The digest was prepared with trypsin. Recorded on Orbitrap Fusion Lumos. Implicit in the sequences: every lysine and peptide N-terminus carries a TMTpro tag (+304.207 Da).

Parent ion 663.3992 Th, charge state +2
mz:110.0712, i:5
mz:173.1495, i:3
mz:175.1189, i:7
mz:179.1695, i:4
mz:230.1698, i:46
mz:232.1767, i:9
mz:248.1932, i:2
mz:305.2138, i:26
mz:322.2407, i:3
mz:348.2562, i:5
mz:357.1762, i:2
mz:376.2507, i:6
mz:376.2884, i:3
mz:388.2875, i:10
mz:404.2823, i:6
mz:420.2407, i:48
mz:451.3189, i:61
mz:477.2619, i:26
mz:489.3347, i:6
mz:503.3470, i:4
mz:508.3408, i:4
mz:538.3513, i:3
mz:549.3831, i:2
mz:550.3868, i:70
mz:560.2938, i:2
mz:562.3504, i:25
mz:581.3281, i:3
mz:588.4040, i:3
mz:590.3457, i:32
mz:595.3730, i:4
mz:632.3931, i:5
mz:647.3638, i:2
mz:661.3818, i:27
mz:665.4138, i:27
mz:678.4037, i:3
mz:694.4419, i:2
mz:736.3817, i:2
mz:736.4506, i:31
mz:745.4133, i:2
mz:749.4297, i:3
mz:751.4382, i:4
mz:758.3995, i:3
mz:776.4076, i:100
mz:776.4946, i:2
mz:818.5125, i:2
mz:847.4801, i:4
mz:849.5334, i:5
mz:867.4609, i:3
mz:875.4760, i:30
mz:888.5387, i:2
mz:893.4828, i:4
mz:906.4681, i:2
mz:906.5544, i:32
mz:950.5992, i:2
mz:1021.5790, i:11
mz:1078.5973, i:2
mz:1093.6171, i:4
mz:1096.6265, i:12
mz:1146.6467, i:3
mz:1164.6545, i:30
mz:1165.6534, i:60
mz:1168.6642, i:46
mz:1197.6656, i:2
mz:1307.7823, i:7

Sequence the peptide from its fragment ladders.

For the precursor at m/z 663.3992 in charge state 2+, the neutral mass is 1324.784 Da.

y ladder, starting at 19.018 for water plus a proton, read from the C-terminus:
y1 451.3189: +432.3011 = K(+304.21)
y2 550.3868: +99.0679 = V
y3 665.4138: +115.0270 = D
y4 736.4506: +71.0368 = A
y5 849.5334: +113.0828 = L/I
y6 906.5544: +57.0210 = G
From the last y ion to the whole peptide (MH+): 419.24 = D with the terminal +304.21

b ladder, starting at 1.007 for a proton, read from the N-terminus:
b1 420.2407: +419.2334 = D with the terminal +304.21
b2 477.2619: +57.0212 = G
b3 590.3457: +113.0838 = L/I
b4 661.3818: +71.0361 = A
b5 776.4076: +115.0258 = D
b6 875.4760: +99.0684 = V
Gap from the last b ion to MH+ - H2O: 432.30 = K(+304.21)

This spectrum was matched to DGIADVK, which has a computed mass of 1324.785 Da. These steps cannot tell L from I.

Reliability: 0.99
Explained peaks:
- b5, 776.4076
- y2, 550.3868
- y1, 451.3189
- b1, 420.2407
- y6, 906.5544
- b3, 590.3457
- y4, 736.4506
- b6, 875.4760
- y3, 665.4138
- b4, 661.3818
- cleaved tag, 305.2138
- b2, 477.2619
- a3, 562.3504
- y5, 849.5334
- a6, 847.4801
- b5-H2O, 758.3995
- y6-H2O, 888.5387
- int(GIAD), 357.1762